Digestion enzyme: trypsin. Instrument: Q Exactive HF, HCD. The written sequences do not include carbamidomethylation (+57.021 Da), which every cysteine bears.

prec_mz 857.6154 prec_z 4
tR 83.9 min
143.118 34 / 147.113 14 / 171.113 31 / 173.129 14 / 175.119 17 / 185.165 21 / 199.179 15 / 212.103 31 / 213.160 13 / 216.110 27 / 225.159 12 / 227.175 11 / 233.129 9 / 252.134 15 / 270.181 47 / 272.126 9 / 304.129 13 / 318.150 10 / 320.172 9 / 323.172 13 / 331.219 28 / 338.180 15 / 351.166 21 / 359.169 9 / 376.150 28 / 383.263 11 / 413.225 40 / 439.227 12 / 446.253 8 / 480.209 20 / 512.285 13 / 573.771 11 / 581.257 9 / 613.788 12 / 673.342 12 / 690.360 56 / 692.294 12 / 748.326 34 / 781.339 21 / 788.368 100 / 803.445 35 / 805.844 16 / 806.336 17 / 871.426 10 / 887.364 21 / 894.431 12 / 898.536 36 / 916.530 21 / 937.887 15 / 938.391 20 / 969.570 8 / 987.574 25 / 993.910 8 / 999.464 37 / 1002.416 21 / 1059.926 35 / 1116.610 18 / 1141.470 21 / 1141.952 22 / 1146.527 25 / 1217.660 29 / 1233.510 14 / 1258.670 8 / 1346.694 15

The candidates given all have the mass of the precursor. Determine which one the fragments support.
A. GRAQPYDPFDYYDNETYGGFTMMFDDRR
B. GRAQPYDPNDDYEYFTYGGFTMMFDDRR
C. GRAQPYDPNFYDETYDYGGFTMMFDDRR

C - GRAQPYDPNFYDETYDYGGFTMMFDDRR. Compare the matched b and y ions: 7 for A, 8 for B and 16 for C.

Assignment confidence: near certain, 99%
Fragment matches: 175.119 y1, 331.219 y2, 359.169 int. PNF, 376.150 int. PYD, 413.225 b4, 446.253 y3, 573.771 b10^2, 673.342 b6, 748.326 y12^2, 788.368 b7, 805.844 y13^2, 887.364 y14^2, 937.887 y15^2, 938.391 y15^2+i, 993.910 y16-17^2, 999.464 b9, 1002.416 y16^2, 1059.926 y17^2, 1141.470 y18^2, 1146.527 b10
Another precursor seems to contribute: EPAAETEALLGMDLVR (2+), giving 690.360 y6, 803.445 y7, 916.530 y8, 1116.610 y10, 1217.660 y11, 1346.694 y12